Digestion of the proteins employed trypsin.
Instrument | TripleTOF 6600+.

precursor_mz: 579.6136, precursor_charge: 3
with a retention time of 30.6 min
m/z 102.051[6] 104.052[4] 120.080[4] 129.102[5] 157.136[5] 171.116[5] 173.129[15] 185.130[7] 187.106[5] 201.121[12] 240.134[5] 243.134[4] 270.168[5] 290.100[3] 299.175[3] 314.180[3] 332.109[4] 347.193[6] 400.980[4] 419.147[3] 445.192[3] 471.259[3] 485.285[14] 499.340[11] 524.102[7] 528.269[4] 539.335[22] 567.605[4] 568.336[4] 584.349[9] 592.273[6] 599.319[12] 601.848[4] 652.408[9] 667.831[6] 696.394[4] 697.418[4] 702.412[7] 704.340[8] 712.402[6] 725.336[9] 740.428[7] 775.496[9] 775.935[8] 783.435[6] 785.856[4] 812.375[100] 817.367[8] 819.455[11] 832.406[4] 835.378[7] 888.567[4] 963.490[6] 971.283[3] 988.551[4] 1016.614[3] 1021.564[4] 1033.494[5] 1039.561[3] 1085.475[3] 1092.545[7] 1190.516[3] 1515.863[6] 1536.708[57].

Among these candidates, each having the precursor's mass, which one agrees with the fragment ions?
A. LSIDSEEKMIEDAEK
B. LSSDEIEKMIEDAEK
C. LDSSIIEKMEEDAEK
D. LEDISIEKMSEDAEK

Select B (LSSDEIEKMIEDAEK). The number of matched b and y ions is 9 for A, 11 for B, 3 for C and 3 for D.

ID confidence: 99%
Fragment assignments:
812.375 → y14^2
1536.708 → y13
173.129 → a2
201.121 → b2
725.336 → y12^2
817.367 → y7-H2O
704.340 → y6
835.378 → y7
1092.545 → y9
347.193 → y3
667.831 → y11^2
963.490 → y8
129.102 → y1-H2O
1033.494 → b9
104.052 → imm M
243.134 → int EI
332.109 → int SDE
445.192 → y4-NH3
290.100 → int SSD
Probably mixed in: LKEPDLLETLVPNVR, 3+, precursor 579.34. Ions: y4 485.285, y5 584.349, b6 696.394, b9 1039.561